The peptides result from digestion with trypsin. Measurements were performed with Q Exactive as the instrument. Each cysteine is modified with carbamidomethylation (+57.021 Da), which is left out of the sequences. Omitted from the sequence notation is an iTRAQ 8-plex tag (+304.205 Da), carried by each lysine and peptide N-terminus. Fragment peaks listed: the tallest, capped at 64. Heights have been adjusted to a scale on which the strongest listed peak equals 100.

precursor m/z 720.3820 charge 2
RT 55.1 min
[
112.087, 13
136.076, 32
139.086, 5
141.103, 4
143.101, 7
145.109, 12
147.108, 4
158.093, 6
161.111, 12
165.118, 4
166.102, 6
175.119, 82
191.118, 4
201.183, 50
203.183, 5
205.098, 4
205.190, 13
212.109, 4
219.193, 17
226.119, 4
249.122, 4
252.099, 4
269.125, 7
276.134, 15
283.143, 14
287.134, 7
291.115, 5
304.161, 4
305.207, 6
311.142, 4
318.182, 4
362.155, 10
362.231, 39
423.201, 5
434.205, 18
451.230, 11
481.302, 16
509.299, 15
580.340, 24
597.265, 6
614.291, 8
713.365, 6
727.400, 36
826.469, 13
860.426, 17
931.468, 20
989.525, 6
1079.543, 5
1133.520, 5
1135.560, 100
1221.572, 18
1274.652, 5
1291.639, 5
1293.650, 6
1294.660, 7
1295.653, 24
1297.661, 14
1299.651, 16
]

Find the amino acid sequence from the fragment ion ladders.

Precursor m/z 720.3820, charge 2+, neutral mass 1438.749 Da.

The y series is read from the C-terminus and starts from water plus a proton (19.018):
y1 175.119: +156.101 = R
y2 304.161: +129.042 = E
y3 451.230: +147.069 = F
y4 614.291: +163.061 = Y
y5 713.365: +99.074 = V
y6 860.426: +147.061 = F
y7 931.468: +71.042 = A
Remaining mass between the last y ion and MH+: 508.29 = a gap that may be F + G, after taking off the terminal +304.21 (this step gives no order)

b ladder as read from the N-terminus, with a proton (1.007) as the base:
b1 362.231: +361.224 = G with the terminal +304.21
b2 509.299: +147.068 = F
b3 580.340: +71.041 = A
b4 727.400: +147.060 = F
b5 826.469: +99.069 = V
b6 989.525: +163.056 = Y
Last b -> MH+ - H2O (whole peptide): 432.22 = an open gap

The spectrum matches GFAFVYFER, whose calculated mass is 1438.755 Da.

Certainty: very strong, 99%
Annotation: 175.12 [y1], 304.16 [y2], 451.23 [y3], 614.29 [y4], 713.37 [y5], 860.43 [y6], 931.47 [y7], 362.23 [b1], 509.30 [b2], 580.34 [b3], 727.40 [b4], 826.47 [b5], 989.53 [b6], 158.09 [y1-NH3], 287.13 [y2-NH3], 434.21 [y3-NH3], 597.27 [y4-NH3], 481.30 [a2], 318.18 [int(AFV)], 112.09 [imm(R-NH3)], 136.08 [imm(Y)]